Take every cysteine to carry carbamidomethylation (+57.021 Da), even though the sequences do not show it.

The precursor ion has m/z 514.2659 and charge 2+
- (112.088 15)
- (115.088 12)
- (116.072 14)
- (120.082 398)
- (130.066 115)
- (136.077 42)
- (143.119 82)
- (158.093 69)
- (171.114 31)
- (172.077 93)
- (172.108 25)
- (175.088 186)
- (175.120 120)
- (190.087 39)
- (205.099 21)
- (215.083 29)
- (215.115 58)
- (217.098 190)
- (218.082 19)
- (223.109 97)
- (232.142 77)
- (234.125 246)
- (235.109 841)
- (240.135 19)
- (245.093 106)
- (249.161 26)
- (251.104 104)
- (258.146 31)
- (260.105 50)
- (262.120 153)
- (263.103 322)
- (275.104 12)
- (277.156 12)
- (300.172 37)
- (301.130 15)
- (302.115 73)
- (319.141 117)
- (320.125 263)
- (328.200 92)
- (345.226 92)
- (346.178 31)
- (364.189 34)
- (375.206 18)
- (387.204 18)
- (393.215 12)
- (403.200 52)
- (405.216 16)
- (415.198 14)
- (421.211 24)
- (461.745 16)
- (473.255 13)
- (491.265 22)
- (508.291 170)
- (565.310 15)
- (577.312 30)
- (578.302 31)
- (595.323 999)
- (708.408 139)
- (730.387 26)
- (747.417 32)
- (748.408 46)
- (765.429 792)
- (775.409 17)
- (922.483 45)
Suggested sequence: N(+0.98)FGISYLGR
Estimated confidence: very high, 99%
Modified residues: deamidation on N1
Elemental formula: C47H70N12O14
Calculated monoisotopic mass: 1026.5134 Da
Precursor mass error: +3.7 ppm
Cleavages seen: 7 of 8
Organism: Homo sapiens
Annotated peaks:
112.09 immonium R-NH3
120.08 immonium F
136.08 immonium Y
143.12 internal GI-CO
158.09 y1-NH3+
171.11 internal GI
175.12 y1+
205.10 internal FG
215.12 y2-NH3+
223.11 internal SY-CO
232.14 y2+
235.11 a2+
240.14 internal GIS-H2O
245.09 b2-H2O+
249.16 internal YL-CO
251.10 internal SY
258.15 internal GIS
263.10 b2+
277.16 internal YL
302.12 b3-H2O+
320.13 b3+
328.20 y3-NH3+
345.23 y3+
346.18 internal ISY-H2O
364.19 internal ISY
405.22 internal FGIS
415.20 b4-H2O+
421.21 internal GISY
491.27 y4-NH3+
508.29 y4+
577.31 y5-H2O+
578.30 y5-NH3+
595.32 y5+
708.41 y6+
747.42 y7-H2O+
748.41 y7-NH3+
765.43 y7+

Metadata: The material is from Homo sapiens. The enzyme used for digestion was trypsin. Peptide fragmentation: HCD.